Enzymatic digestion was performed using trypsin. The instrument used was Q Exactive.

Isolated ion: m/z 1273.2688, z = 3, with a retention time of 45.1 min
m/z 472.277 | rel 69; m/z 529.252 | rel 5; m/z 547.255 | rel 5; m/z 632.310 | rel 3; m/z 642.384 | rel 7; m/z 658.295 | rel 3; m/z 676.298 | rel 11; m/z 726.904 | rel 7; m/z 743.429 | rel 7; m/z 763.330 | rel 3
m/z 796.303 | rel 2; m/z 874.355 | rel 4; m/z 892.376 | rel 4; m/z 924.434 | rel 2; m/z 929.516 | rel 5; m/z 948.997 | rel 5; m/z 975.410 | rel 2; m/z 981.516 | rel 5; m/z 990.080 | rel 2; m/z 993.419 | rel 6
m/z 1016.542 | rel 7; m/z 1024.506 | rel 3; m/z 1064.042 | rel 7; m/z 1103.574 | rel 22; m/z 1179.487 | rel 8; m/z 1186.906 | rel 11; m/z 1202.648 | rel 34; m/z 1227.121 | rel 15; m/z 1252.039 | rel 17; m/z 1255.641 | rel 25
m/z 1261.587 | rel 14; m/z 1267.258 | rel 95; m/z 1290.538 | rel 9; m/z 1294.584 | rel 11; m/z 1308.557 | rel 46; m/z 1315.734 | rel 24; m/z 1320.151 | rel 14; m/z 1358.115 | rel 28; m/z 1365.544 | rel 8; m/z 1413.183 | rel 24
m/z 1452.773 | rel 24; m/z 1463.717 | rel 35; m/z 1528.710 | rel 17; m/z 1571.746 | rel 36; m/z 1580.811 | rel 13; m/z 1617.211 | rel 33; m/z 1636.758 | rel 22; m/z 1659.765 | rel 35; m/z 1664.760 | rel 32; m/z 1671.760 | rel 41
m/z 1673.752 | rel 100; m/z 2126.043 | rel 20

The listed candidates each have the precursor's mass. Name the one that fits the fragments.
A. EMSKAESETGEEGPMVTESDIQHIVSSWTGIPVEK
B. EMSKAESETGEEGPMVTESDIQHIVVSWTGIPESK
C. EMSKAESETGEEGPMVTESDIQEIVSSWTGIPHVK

A, i.e. EMSKAESETGEEGPMVTESDIQHIVSSWTGIPVEK. Matched fragment ions of the b and y series: 30 for A, 23 for B and 17 for C.

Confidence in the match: 0.99
Matched peaks: y(4) = 472.277, b(5)-18 = 529.252, b(5) = 547.255, y(6) = 642.384, b(6)-18 = 658.295, b(6) = 676.298, y(13)^2 = 726.904, y(7) = 743.429, b(7) = 763.330, b(8)-18 = 874.355, b(8) = 892.376, y(8) = 929.516, b(9)-18 = 975.410, b(9) = 993.419, y(9) = 1016.542, y(10) = 1103.574, b(11) = 1179.487, y(11) = 1202.648, y(22)^2 = 1227.121, b(23)^2 = 1252.039, y(23)^2 = 1255.641, prec-18^3 = 1267.258, b(12)-18 = 1290.538, b(24)^2 = 1308.557, y(12) = 1315.734, y(24)^2 = 1320.151, b(25)^2 = 1358.115, b(13) = 1365.544, y(26)^2 = 1413.183, y(13) = 1452.773, y(27)^2 = 1463.717, y(29)^2 = 1571.746, b(30)^2 = 1617.211, b(31)-18^2 = 1664.760, y(31)^2 = 1671.760, b(31)^2 = 1673.752, y(19) = 2126.043